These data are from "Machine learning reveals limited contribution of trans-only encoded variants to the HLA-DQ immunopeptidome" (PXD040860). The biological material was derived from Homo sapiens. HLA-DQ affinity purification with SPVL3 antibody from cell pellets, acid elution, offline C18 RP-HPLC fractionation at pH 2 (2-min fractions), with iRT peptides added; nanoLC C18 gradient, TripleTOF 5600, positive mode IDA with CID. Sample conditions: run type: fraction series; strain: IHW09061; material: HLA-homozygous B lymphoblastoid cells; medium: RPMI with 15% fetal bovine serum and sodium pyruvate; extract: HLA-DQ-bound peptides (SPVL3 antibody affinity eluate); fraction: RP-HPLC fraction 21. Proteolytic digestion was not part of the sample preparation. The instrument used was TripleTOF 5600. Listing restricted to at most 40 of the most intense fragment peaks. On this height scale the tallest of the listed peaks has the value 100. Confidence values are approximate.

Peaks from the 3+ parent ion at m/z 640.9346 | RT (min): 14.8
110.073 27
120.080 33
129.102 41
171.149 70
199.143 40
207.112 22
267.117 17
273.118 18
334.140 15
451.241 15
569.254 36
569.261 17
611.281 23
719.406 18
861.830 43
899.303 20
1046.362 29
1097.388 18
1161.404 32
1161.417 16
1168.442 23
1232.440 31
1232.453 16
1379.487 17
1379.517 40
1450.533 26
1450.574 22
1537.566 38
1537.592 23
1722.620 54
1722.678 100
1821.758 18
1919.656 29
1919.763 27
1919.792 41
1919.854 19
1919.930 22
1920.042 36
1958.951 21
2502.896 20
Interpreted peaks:
110.073 imm(H)
120.080 imm(F)
171.149 a2
199.143 b2
273.118 internal GQS
334.140 internal FAD
861.830 y16 2+
899.303 y8
1046.362 y9
1097.388 y10-CH4SO
1161.404 y10
1168.442 y11-CH4SO
1232.440 y11
1379.487 y12
1450.533 y13
1537.566 y14
1722.620 y16
1821.758 y17
Ranking: {"VVGQSAFADFDGDGHM(+15.99)DH": 0.98}
Formula: C81H113N23O30S
Calculated monoisotopic mass: 1919.7744 Da
Precursor error: +3.9 ppm
Bonds covered: 9 of 17
From protein: T-cell immunomodulatory protein (ITFG1, Q8TB96)
Taxon: Homo sapiens
Precursor neutral mass: 1919.782 Da
Order taken from the database: G3-Q4, D11-H18